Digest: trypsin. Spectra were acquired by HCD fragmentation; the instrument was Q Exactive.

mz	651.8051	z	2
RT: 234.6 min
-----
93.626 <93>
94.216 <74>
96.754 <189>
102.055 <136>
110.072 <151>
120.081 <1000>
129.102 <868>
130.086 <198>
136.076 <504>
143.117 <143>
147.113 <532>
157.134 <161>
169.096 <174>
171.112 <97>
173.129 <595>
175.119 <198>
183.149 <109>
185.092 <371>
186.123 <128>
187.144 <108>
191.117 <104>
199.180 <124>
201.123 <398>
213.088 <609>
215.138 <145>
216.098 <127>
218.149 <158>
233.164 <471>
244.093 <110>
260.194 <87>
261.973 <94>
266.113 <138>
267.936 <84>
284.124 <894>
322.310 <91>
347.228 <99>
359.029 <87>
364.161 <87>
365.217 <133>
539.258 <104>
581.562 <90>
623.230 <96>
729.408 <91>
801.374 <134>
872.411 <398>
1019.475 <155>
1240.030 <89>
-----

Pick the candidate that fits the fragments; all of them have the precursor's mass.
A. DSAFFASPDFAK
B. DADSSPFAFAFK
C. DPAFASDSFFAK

The answer is C. The b and y ion matches total 3 for A, 2 for B and 8 for C.

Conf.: 99%
Explained peaks:
m/z 120.081: Imm-F
m/z 129.102: y1-H2O+
m/z 130.086: y1-NH3+
m/z 147.113: y1+
m/z 169.096: PA internal
m/z 185.092: a2+
m/z 201.123: y2-NH3+
m/z 213.088: b2+
m/z 218.149: y2+
m/z 266.113: b3-H2O+
m/z 284.124: b3+
m/z 365.217: y3+
m/z 801.374: y7+
m/z 872.411: y8+
m/z 1019.475: y9+